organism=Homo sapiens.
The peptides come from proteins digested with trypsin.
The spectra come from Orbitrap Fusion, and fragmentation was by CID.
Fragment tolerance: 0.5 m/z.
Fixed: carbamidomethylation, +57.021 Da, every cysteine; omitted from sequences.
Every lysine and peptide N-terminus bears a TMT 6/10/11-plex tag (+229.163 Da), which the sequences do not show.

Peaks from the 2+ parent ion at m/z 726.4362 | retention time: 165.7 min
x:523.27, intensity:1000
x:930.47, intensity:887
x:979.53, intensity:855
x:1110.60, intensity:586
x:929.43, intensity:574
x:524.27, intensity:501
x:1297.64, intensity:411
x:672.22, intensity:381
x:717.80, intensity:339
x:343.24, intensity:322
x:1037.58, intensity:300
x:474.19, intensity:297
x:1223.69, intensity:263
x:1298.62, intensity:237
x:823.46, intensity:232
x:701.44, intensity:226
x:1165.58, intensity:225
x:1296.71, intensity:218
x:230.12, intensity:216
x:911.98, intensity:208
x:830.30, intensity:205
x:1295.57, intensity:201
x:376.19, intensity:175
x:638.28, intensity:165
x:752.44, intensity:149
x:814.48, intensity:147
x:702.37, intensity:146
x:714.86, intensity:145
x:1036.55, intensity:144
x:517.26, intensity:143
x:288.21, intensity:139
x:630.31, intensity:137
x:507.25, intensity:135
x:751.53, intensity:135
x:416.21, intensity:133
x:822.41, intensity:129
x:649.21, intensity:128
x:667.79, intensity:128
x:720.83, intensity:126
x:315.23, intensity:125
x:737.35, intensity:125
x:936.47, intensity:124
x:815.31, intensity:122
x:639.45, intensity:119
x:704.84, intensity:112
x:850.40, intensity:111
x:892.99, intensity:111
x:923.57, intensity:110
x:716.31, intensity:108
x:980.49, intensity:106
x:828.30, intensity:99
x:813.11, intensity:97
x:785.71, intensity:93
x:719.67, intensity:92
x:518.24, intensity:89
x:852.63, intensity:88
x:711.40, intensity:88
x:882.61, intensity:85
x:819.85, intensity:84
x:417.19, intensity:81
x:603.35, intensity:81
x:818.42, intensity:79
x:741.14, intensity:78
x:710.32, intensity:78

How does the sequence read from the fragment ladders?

With m/z 726.4362 and charge 2+, the precursor has a neutral mass of 1450.858 Da.

y series, C-terminal residue first, counted from water plus a proton (19.018):
y1 376.19: +357.17 = K(+229.16)
y2 523.27: +147.08 = F
y3 638.28: +115.01 = D
y4 751.53: +113.25 = L/I
y5 822.41: +70.88 = A
y7 1036.55: +214.14 = maybe D + V, or L/I + T; order not shown
Remaining mass between the last y ion and MH+: 415.32 = W with the terminal +229.16

b series read N-terminus first; origin at a proton (1.007):
b1 416.21: +415.20 = W with the terminal +229.16
b2 517.26: +101.05 = T
b3 630.31: +113.05 = L/I
b4 701.44: +71.13 = A
b5 814.48: +113.04 = L/I
b6 929.43: +114.95 = D
Final b -> MH+ less water: 504.42 = maybe F + K(+229.16), or K(+229.16) + M(+15.99); order not shown

WTLALDFK is the matched peptide, and its calculated mass is 1450.859 Da. Telling L from I takes more than these masses.

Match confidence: confident
Annotated peaks: 376.19 y1 | 416.21 b1 | 517.26 b2 | 523.27 y2 | 630.31 b3 | 638.28 y3 | 701.44 b4 | 717.80 parent-H2O++ | 751.53 y4 | 814.48 b5 | 822.41 y5 | 929.43 b6 | 1036.55 y7